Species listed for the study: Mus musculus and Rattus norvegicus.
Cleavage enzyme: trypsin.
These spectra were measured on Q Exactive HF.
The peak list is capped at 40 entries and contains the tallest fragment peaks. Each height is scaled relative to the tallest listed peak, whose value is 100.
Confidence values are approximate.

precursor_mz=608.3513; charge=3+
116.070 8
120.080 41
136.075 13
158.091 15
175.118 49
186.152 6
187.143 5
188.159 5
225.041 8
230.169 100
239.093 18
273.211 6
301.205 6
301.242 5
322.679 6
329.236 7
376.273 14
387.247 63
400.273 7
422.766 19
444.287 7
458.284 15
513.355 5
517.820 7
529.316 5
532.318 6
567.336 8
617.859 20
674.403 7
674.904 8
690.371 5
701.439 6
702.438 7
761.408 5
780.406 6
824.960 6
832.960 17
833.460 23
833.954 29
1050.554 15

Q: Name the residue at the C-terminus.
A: Arginine (R).

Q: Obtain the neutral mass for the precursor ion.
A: 1822.032 Da, obtained as 3 × (m/z − 1.00728).

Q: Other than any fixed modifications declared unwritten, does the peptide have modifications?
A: Yes. To be listed: a TMT 6/10/11-plex tag on the N-terminus and a TMT 6/10/11-plex tag on K2.

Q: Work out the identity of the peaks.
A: {"175.118": "y1+ +R", "690.371": "y6+", "761.408": "y7+ +A", "1050.554": "y10+ +AAF", "301.205": "b1+ +[+229.1629]-A", "387.247": "b3++ +K[+229.1629]D", "422.766": "b4++ +A", "458.284": "b5++ +A", "567.336": "b7++ +FA", "617.859": "b8++ +T", "674.403": "b9++ +L", "824.960": "b12++ +VSD", "158.091": "y1-NH3+", "273.211": "a1+", "120.080": "imm. F", "230.169": "whole tag", "674.904": "b9++ M+1"}

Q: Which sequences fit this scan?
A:
1) [+229.1629]-AK[+229.1629]DAAFATLVSDR [99%]